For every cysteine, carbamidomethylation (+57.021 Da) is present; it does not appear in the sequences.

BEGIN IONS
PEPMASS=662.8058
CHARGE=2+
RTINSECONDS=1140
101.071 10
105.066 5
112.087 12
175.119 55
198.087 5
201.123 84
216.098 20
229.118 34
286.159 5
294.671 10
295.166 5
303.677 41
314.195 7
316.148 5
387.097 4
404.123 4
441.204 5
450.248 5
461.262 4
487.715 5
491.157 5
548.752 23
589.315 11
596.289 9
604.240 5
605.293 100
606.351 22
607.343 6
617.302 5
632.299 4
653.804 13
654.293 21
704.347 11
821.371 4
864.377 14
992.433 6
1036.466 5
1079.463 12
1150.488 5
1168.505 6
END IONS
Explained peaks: 175.119 is y1, 606.351 is y4, 441.204 is y6 2+, 548.752 is y8 2+, 605.293 is y9 2+, 229.118 is b2, 316.148 is b3, 604.240 is b5, 1150.488 is b9, 314.195 is y2-NH3, 461.262 is y3-NH3, 589.315 is y4-NH3, 704.347 is y5-NH3, 864.377 is y6-NH3, 992.433 is y7-NH3, 1079.463 is y8-NH3, 596.289 is y9-H2O 2+, 201.123 is a2, 653.804 is prec-H2O 2+, 654.293 is prec-NH3 2+, 198.087 is int. SQ-H2O, 216.098 is int. SQ, 404.123 is int. QCD, 491.157 is int. SQCD, 101.071 is immonium Q, 112.087 is immonium R-NH3
Potential peptides: {"DLSQCDQFRR": "firm, 99%"}
Modified residues: only the fixed ones; Error: -1.5 ppm; Explained intensity: 82%; Bonds covered: 7 of 9; Protein: Apolipoprotein B-100 (apoba, A0A1S3SQ44); Residues: 196-205; Precursor neutral mass: 1323.597 Da; Order not fixed by the main ion series: Q7-R9

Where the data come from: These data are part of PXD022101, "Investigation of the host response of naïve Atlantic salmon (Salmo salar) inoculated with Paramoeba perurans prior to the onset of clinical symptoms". Sample species: Salmo salar. Experimental condition: material: blood serum. Digestion protease: trypsin. The spectra come from Q Exactive, and fragmentation was by HCD.